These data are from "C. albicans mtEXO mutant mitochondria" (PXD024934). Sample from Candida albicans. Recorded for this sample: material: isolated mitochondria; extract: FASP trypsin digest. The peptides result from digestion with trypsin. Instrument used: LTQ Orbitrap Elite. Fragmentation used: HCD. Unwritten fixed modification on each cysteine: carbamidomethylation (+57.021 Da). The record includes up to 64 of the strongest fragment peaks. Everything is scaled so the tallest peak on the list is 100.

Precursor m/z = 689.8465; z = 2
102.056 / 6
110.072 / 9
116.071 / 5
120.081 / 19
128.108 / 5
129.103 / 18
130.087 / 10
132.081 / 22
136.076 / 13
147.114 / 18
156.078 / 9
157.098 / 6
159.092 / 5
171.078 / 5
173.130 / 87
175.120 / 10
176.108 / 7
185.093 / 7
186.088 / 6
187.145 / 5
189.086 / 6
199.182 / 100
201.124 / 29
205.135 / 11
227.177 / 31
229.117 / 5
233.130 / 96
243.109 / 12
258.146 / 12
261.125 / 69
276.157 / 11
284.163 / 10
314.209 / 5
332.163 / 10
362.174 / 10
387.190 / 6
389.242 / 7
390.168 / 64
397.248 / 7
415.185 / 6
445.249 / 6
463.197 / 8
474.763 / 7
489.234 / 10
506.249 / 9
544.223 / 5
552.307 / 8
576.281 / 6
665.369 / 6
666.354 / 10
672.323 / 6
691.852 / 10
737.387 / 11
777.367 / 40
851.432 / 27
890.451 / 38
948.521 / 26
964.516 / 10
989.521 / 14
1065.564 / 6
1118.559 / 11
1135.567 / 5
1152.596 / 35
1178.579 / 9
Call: SIDDPSVNQYLK (0.90)
Modified residues: none; Bond coverage: 4 of 11; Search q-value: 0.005; Source protein: Hsp70 family chaperone (LHS1, A0A1D8PGU0); Location: 95-106; Observed mass: 1377.678 Da; Order not shown by the fragments: S1-I2, P5-V7, N8-L11
Fragment ions: 129.103 y1-H2O, 130.087 y1-NH3, 136.076 imm Y, 147.114 y1, 173.130 a2, 201.124 b2, 474.763 y8++, 665.369 y5, 948.521 y8, 1178.579 y10
Probable co-eluting peptide: LISTINANYIEK, charge 2, m/z 689.89; its peaks: 227.177 b2, 276.157 y2, 314.209 b3, 389.242 y3, 552.307 y4, 666.354 y5, 737.387 y6, 851.432 y7, 964.516 y8, 1065.564 y9, 1152.596 y10